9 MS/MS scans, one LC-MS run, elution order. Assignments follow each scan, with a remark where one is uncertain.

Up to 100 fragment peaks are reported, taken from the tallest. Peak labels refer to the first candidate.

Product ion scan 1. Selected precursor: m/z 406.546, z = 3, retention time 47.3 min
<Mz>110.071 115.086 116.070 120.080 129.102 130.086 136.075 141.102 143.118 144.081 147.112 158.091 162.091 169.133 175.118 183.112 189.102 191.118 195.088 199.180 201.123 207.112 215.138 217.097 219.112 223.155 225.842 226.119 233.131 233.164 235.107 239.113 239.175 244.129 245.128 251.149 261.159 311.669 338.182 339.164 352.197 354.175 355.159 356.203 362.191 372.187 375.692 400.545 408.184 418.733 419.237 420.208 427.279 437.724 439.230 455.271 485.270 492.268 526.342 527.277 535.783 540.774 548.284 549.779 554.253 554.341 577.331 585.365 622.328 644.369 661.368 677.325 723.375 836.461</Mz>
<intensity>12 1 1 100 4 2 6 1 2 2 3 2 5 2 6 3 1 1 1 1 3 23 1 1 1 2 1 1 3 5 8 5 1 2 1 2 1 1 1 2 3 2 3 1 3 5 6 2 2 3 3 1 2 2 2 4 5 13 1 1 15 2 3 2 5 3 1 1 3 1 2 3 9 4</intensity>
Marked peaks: 147.11 y1 +K; 244.13 y2 +D(-h2o); 372.19 y3 +Q; 485.27 y4 +L; 622.33 y5 +H; 311.67 y5^2; 723.38 y6 +T; 362.19 y6^2; 836.46 y7 +I; 418.73 y7^2; 492.27 y8^2 +F; 535.78 y9^2 +S; 235.11 b2 +FS; 129.10 y1-H2O; 130.09 y1-NH3; 226.12 y2-H2O; 354.18 y3-H2O; 355.16 y3-NH3; 217.10 b2-H2O; 207.11 a2; 400.55 precursor-H2O^3; 215.14 int IT; 223.16 int HL-CO; 233.16 int FI-CO; 239.11 int TH; 251.15 int HL; 261.16 int FI; 339.16 int LQD(-h2o); 352.20 int ITH; 110.07 H immonium; 120.08 F immonium
Best candidate: FSFITHLQD(-h2o)K [90%]
Molecular formula: C58H84N14O15
Bonds covered: 9 of 9
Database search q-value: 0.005
Taxon: Homo sapiens

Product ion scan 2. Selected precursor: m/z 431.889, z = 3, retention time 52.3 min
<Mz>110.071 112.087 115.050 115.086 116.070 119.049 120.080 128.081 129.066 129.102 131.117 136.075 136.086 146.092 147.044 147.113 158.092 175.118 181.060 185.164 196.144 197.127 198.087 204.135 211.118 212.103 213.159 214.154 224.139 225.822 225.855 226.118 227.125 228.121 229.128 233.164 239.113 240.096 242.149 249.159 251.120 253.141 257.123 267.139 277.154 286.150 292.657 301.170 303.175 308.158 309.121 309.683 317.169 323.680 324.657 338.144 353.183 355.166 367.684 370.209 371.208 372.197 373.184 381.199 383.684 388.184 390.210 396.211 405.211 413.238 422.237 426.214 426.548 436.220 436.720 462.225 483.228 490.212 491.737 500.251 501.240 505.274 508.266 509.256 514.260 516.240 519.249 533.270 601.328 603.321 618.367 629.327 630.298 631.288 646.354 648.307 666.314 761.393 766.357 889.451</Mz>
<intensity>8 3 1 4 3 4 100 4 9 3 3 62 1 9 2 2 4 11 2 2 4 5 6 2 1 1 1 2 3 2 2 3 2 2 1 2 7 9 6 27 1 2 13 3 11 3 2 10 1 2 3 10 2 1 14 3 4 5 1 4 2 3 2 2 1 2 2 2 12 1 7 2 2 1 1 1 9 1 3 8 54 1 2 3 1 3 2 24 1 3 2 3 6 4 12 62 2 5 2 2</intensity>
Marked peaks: -
Best candidate: none found

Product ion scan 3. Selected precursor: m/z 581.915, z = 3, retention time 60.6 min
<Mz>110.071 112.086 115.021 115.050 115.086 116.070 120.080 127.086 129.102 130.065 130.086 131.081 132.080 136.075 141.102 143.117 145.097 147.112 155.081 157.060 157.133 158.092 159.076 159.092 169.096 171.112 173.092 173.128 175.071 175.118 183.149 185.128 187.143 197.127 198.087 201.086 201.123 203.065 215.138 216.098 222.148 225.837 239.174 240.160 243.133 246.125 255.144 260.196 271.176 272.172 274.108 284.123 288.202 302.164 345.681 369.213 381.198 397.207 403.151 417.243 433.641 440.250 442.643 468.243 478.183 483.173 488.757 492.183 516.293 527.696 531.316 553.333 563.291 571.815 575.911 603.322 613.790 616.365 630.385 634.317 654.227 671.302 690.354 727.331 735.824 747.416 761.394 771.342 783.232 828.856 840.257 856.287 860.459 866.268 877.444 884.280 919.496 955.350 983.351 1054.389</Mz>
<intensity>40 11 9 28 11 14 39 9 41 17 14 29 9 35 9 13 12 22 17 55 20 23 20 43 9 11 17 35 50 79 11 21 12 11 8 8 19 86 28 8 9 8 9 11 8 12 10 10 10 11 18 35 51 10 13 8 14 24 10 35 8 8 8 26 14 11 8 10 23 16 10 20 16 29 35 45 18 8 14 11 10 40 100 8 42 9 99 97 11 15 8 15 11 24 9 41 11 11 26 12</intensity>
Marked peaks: 175.12 y1 +R; 288.20 y2 +L; 417.24 y3 +E; 603.32 y4 +W; 302.16 y4^2; 690.35 y5 +S; 345.68 y5^2; 761.39 y6 +A; 381.20 y6^2; 860.46 y7 +V; 613.79 y11^2; 671.30 y12^2 +D; 735.82 y13^2 +E; 771.34 y14^2 +A; 828.86 y15^2 +D; 203.07 b2 +SD; 783.23 b8; 884.28 b9 +T; 983.35 b10 +V; 1054.39 b11 +A; 158.09 y1-NH3; 271.18 y2-NH3; 866.27 b9-H2O; 175.07 a2; 856.29 a9; 575.91 precursor-H2O^3; 131.08 int GT-CO; 143.12 int VA-CO; 159.08 int GT; 171.11 int VA; 173.09 int AE-CO; 173.13 int TV-CO; 201.09 int AE; 201.12 int TV; 215.14 int EL-CO; 243.13 int EL; 112.09 R-NH3 immonium; 159.09 W immonium
Best candidate: SDAEDGEGTVASWELR plus a sodium ion in place of a proton (+21.982 Da), site not determined [90%]
Taxon: Homo sapiens

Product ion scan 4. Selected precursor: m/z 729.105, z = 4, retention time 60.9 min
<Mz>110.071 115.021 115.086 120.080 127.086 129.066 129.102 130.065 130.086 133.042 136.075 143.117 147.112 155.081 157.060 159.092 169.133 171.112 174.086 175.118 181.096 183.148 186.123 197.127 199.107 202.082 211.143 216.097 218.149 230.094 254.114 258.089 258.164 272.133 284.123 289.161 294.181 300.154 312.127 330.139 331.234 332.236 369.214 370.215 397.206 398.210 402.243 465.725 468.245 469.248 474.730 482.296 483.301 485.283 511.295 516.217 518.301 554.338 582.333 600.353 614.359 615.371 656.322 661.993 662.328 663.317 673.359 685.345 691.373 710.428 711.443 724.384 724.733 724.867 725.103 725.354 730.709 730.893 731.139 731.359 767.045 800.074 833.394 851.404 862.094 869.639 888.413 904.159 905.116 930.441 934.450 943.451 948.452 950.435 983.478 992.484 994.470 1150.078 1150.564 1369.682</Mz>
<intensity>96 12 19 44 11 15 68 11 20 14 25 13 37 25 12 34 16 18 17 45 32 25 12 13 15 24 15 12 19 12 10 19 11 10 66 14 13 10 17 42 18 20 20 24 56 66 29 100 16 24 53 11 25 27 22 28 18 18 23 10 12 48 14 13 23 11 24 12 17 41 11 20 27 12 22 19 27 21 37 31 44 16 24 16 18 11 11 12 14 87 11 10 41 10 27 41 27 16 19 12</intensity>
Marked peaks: -
Best candidate: unknown

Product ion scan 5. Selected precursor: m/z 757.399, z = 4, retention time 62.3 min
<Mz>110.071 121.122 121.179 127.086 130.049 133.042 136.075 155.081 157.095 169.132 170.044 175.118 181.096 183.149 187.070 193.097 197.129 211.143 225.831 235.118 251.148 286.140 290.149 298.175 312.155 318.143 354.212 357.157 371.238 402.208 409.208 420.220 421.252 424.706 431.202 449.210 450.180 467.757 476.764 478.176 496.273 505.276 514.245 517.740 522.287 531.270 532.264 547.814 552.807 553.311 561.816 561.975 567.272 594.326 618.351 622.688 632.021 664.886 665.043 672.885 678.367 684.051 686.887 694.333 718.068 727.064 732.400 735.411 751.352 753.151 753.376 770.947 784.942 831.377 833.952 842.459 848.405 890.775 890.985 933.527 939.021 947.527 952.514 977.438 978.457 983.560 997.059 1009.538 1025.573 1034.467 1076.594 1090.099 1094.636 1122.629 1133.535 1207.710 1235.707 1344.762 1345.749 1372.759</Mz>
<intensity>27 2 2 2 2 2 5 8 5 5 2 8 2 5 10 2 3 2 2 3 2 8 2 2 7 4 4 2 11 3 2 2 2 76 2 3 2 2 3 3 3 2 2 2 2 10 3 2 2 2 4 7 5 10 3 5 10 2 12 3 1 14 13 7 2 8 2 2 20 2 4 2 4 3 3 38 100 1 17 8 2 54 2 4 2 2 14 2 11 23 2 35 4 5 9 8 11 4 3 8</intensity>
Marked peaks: 175.12 y1 +R; 371.24 y3 +PV; 531.27 y4 +C(cam); 694.33 y5 +Y; 751.35 y6 +G; 848.41 y7 +P; 424.71 y7^2; 977.44 y8 +E; 1034.47 y9 +G; 517.74 y9^2; 1133.54 y10 +V; 567.27 y10^2; 420.22 b8^2; 952.51 b9 +L; 476.76 b9^2; 1009.54 b10 +G; 505.28 b10^2; 1122.63 b11 +L; 561.82 b11^2; 1235.71 b12 +L; 618.35 b12^2; 1372.76 b13 +H; 686.89 b13^2; 735.41 b14^2 +P; 784.94 b15^2 +V; 842.46 b16^2 +D; 561.98 b16^3; 890.99 b17^2 +P; 594.33 b17^3; 947.53 b18^2 +I; 632.02 b18^3; 997.06 b19^2 +V; 665.04 b19^3; 1025.57 b20^2 +G; 684.05 b20^3; 1090.10 b21^2 +E; 727.06 b21^3; 354.21 y3-NH3; 514.25 y4-NH3; 831.38 y7-NH3; 467.76 b9-H2O^2; 552.81 b11-H2O^2; 678.37 b13-NH3^2; 833.95 b16-NH3^2; 939.02 b18-NH3^2; 1207.71 a12; 1344.76 a13; 127.09 int PG-CO; 155.08 int PG; 157.10 int VG; 169.13 int PV-CO; 183.15 int PI-CO; 187.07 int GE; 197.13 int PV; 211.14 int PI; 235.12 int HP; 251.15 int LH; 286.14 int VGE; 312.16 int PVD; 318.14 int PGY; 357.16 int C(cam)PV; 409.21 int PVDP; 421.25 int GLLH; 449.21 int HPVD; 478.18 int PGYC(cam); 496.27 int PIVGE; 522.29 int PVDPI; 110.07 H immonium; 133.04 C(cam) immonium; 136.08 Y immonium; 553.31 b11-H2O^2 isotope
Best candidate: RKPD(-h2o)GTTTLGLLHPVDPIVGEPGYC(cam)PVR [25%] or RKPDGTTT(-h2o)LGLLHPVDPIVGEPGYC(cam)PVR [20%] or RKPDGT(-h2o)TTLGLLHPVDPIVGEPGYC(cam)PVR [20%] or RKPDGTT(-h2o)TLGLLHPVDPIVGEPGYC(cam)PVR [20%]
Taxon: Homo sapiens

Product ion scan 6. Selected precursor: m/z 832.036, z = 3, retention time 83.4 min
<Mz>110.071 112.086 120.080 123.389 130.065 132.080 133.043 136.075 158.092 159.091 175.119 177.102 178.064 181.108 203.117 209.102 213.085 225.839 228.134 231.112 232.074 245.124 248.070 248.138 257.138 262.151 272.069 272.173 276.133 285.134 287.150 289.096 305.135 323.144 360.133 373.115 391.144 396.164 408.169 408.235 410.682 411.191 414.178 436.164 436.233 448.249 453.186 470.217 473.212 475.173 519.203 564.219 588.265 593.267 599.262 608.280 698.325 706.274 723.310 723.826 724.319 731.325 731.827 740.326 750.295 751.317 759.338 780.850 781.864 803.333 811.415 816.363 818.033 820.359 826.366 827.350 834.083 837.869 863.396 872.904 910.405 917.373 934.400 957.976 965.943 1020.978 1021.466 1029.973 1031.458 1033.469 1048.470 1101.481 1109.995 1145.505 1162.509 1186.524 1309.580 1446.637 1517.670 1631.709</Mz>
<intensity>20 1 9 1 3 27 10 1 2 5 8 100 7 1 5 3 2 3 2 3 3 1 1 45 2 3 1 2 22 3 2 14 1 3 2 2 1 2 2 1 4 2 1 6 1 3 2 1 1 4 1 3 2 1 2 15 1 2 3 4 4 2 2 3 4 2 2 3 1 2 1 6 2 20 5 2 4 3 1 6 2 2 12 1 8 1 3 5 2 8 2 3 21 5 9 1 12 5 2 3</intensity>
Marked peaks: 175.12 y1 +R; 262.15 y2 +S; 448.25 y4 +SV; 608.28 y5 +C(cam); 723.31 y6 +D; 820.36 y7 +P; 410.68 y7^2; 934.40 y8 +N; 1033.47 y9 +V; 1162.51 y10 +E; 1309.58 y11 +F; 1446.64 y12 +H; 723.83 y12^2; 1517.67 y13 +A; 759.34 y13^2; 1631.71 y14 +N; 816.36 y14^2; 872.90 y15^2 +L; 965.94 y16^2 +W; 1029.97 y17^2 +Q; 1110.00 y18^2 +C(cam); 740.33 y18^3; 1145.51 y19^2 +A; 276.13 b2 +(cam)-FA; 436.16 b3 +C(cam); 564.22 b4 +Q; 750.30 b5 +W; 863.40 b6 +L; 1048.47 b8 +NA; 593.27 b9^2 +H; 731.33 b11^2 +FE; 780.85 b12^2 +V; 837.87 b13^2 +N; 158.09 y1-NH3; 245.12 y2-NH3; 706.27 y6-NH3; 803.33 y7-NH3; 917.37 y8-NH3; 1020.98 y17-H2O^2; 1021.47 y17-NH3^2; 1101.48 y18-NH3^2; 177.10 a1; 248.14 a2; 408.17 a3; 826.37 precursor-NH3^3; 181.11 int AH-CO; 209.10 int AH; 213.09 int PD; 228.13 int LN; 232.07 int AC(cam); 248.07 int C(cam)S; 257.14 int HF-CO; 285.13 int HF; 289.10 int C(cam)Q; 323.14 int NAH; 360.13 int AC(cam)Q; 373.12 int PDC(cam); 396.16 int HFE-H2O; 414.18 int HFE; 475.17 int C(cam)QW; 110.07 H immonium; 112.09 R-NH3 immonium; 120.08 F immonium; 133.04 C(cam) immonium; 159.09 W immonium; 731.83 b11^2 isotope
Best candidate: (cam)-FAC(cam)QWLNAHFEVNPDC(cam)SVSR [70%] or anything else [30%]

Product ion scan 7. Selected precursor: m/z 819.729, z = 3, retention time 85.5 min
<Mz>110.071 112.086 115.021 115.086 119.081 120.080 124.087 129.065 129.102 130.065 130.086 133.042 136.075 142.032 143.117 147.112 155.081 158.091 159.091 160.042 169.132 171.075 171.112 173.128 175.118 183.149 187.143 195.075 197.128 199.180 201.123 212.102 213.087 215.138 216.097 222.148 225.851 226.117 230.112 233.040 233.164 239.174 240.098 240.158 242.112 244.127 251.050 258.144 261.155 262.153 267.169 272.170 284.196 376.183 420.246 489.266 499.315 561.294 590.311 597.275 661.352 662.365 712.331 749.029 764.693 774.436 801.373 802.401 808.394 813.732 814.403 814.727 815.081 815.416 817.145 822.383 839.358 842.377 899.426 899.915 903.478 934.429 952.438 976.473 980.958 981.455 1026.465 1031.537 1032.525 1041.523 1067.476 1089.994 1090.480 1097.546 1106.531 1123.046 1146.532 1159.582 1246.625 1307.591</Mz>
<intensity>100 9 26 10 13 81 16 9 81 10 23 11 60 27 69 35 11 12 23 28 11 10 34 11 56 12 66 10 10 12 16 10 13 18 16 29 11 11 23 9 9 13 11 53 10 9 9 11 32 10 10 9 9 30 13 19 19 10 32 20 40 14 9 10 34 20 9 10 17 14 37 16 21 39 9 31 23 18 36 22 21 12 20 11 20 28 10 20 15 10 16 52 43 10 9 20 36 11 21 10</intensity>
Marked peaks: 147.11 y1 +K; 261.16 y2 +N; 376.18 y3 +D; 489.27 y4 +L; 590.31 y5 +T; 661.35 y6 +A; 774.44 y7 +I; 903.48 y8 +E; 1031.54 y9 +Q; 1159.58 y10 +Q; 1246.63 y11 +S; 230.11 b2 +TQ; 839.36 b7; 952.44 b8 +L; 129.10 y1-H2O; 130.09 y1-NH3; 244.13 y2-NH3; 1032.53 y19-NH3^2; 212.10 b2-H2O; 213.09 b2-NH3; 934.43 b8-H2O; 813.73 precursor-H2O^3; 120.08 F immonium
Best candidate: TQM(ox)N(deam)SFLLSTASQQEIATLDNK [95%]
Molecular formula: C103H169N27O40S
Bonds covered: 14 of 21
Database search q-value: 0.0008
Taxon: Homo sapiens

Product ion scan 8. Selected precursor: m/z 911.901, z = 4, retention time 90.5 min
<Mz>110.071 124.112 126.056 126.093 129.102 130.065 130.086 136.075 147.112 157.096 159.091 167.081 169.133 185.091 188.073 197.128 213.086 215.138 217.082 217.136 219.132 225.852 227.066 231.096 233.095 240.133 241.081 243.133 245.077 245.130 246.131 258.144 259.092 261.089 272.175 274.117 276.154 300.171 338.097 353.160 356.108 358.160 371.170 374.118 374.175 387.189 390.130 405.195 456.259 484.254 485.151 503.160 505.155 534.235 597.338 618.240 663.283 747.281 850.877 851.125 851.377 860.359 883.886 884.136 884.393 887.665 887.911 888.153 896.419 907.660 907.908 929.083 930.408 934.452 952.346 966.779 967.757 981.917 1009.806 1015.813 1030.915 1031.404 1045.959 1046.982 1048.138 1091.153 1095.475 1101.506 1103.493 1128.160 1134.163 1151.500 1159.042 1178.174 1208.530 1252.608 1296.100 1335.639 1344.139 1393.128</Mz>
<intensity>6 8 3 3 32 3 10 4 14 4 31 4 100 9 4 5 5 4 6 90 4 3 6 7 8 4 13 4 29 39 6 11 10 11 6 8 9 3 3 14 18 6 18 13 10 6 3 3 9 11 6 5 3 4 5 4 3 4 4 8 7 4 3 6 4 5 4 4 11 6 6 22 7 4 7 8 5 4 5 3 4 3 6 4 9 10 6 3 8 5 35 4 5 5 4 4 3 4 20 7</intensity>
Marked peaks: 147.11 y1 +K; 276.15 y2 +E; 405.20 y3 +E; 534.24 y4 +E; 663.28 y5 +E; 952.35 y7 +C(cam)E; 1030.92 y16^2; 1151.50 y18^2 +IK; 1393.13 y22^2; 929.08 y22^3; 966.78 y23^3 +L; 1009.81 y24^3 +E; 1048.14 y25^3 +D; 1091.15 y26^3 +E; 1134.16 y27^3 +E; 850.88 y27^4; 245.13 b2 +LM; 374.18 b3 +E; 618.24 b5 +ED; 747.28 b6 +E; 860.36 b7 +L; 129.10 y1-H2O; 130.09 y1-NH3; 258.14 y2-H2O; 387.19 y3-H2O; 981.92 y16-H3PO4^2; 1045.96 y17-H3PO4^2; 1159.04 y19-H3PO4^2; 1344.14 y22-H3PO4^2; 934.45 b16-H2O^2; 217.14 a2; 907.66 precursor-NH3^4; 157.10 int PS-CO; 167.08 int PS-H2O; 185.09 int PS; 215.14 int EL-CO; 217.08 int ED-CO; 227.07 int ED-H2O; 231.10 int EE-CO; 233.10 int ME-CO; 241.08 int EE-H2O; 243.13 int EL; 245.08 int ED; 259.09 int EE; 261.09 int ME; 272.18 int WI-CO; 274.12 int SW; 300.17 int WI; 353.16 int PSW-H2O; 356.11 int EED-H2O; 358.16 int DEL; 371.17 int PSW; 374.12 int EED; 484.25 int LPSW; 503.16 int EEDE; 597.34 int PSWII; 159.09 W immonium; 851.13 y27^4 isotope; 851.38 y27^4 2nd isotope; 907.91 precursor-NH3^4 isotope
Best candidate: LMEEDELPSWIIKDDAEVERLT(ph)C(cam)EEEEEK [90%]
Molecular formula: C151H239N36O62PS2
Bonds covered: 14 of 28
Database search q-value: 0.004

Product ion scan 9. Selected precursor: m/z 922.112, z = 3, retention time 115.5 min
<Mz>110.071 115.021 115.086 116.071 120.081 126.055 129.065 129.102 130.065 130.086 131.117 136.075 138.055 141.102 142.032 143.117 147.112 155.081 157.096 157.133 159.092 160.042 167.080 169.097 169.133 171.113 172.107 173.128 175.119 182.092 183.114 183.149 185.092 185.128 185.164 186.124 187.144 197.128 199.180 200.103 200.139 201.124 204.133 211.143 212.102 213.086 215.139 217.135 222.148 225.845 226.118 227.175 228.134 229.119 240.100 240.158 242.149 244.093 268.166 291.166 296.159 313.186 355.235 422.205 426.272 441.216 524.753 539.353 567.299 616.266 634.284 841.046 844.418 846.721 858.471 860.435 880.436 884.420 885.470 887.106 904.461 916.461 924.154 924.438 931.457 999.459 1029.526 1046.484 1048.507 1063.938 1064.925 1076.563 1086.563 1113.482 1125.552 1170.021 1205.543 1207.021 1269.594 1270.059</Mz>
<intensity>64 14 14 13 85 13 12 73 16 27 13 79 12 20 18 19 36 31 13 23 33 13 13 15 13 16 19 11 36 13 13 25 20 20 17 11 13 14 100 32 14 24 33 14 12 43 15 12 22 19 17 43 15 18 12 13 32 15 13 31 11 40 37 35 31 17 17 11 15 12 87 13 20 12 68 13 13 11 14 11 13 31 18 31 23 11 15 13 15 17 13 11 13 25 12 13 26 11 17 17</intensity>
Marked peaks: 147.11 y1 +K; 204.13 y2 +G; 291.17 y3 +S; 422.21 y4 +M; 634.28 y6 +PD; 844.42 y8 +PI; 931.46 y9 +S; 1046.48 y10 +D; 999.46 y18^2; 1113.48 y20^2 +VE; 1170.02 y21^2 +L; 1205.54 y22^2 +A; 1269.59 y23^2 +Q; 846.72 y23^3; 884.42 y24^3 +L; 227.18 b2 +LL; 355.24 b3 +Q; 426.27 b4 +A; 539.35 b5 +L; 129.10 y1-H2O; 130.09 y1-NH3; 186.12 y2-H2O; 616.27 y6-H2O; 199.18 a2; 916.46 precursor-NH3^3; 313.19 int LQA
Best candidate: LLQALVEENIISPM(ox)EDSPIPDMSGK + a sodium ion in place of a proton (+21.982 Da) (site open) [90%]
Taxon: Homo sapiens

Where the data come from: The sample analysed here came from Homo sapiens. Structural study of the recombinant 13-subunit human PBAF chromatin remodeling complex bound to an in vitro acetylated nucleosome in the ADP-BeF3 state. Cross-linking mass spectrometry of the PBAF-nucleosome complex supported cryo-EM model building; the three runs are repeat injections of one cross-linked sample. Experimental condition: strain: Expi293F; material: purified recombinant PBAF complex bound to acetylated nucleosome; treatment: DSS cross-linking with ADP-BeF3. Digest: trypsin. For these measurements the instrument was Q Exactive and fragmentation was done by HCD.